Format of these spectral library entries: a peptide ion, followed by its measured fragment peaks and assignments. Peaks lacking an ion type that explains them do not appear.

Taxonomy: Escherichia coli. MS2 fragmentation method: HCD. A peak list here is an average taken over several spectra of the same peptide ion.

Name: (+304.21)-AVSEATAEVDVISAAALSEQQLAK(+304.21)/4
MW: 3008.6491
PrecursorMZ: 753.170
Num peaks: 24
101.072 26 imm(Q)
102.056 35 imm(E)
145.100 16 internal AT-CO
173.093 16 internal AT
201.088 26 internal EA
215.103 17 internal VD
217.082 15 internal SE
230.115 20 internal SAA
301.152 20 internal SAAA
305.211 21 intact tag
376.248 32 b1
451.317 100 y1
475.317 38 b2
522.355 88 y2
635.439 35 y3
691.391 30 b4
762.429 34 b5
845.466 20 b6-H2O
863.478 28 b6
934.513 18 b7
1063.559 39 b8
1107.624 22 y7
1277.656 30 b10
1278.643 15 b10 M+1
Confidence: 0.99

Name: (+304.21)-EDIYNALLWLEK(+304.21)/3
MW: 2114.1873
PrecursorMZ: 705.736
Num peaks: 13
102.056 17 imm(E)
136.077 70 imm(Y)
159.093 100 imm(W)
305.211 30 intact tag
451.319 59 y1
549.284 32 b2
580.362 47 y2
662.369 40 b3
693.452 26 y3
825.430 22 b4
939.479 28 b5
1010.514 48 b6
1123.600 30 b7
Confidence: 0.99

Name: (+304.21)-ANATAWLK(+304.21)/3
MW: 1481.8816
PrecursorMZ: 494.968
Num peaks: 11
159.093 100 imm(W)
305.211 16 intact tag
376.249 25 b1
451.318 54 y1
490.293 30 b2
561.331 17 b3
564.404 25 y2
644.369 17 b4-H2O
662.379 13 b4
715.407 7 b5-H2O
733.417 23 b5
Confidence: 0.99

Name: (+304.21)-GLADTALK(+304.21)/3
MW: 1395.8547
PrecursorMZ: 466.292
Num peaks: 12
187.072 6 internal AD
305.210 18 intact tag
362.232 60 b1
447.322 17 a2
451.316 100 y1
475.316 56 b2
546.353 26 b3
564.401 32 y2
661.380 35 b4
744.418 19 b5-H2O
762.427 12 b5
833.467 10 b6
Confidence: 0.99

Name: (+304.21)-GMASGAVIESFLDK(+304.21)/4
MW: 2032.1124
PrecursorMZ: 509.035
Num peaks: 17
102.056 12 imm(E)
104.054 31 imm(M)
215.140 12 internal IE-CO
216.099 11 internal ASG
243.135 21 internal IE
305.211 21 intact tag
315.169 13 internal SGAV
362.234 71 b1
451.318 72 y1
465.281 23 a2
493.274 57 b2
564.310 29 b3
566.346 100 y2
679.432 23 y3
708.370 28 b5
779.407 62 b6
878.473 56 b7
Confidence: 0.99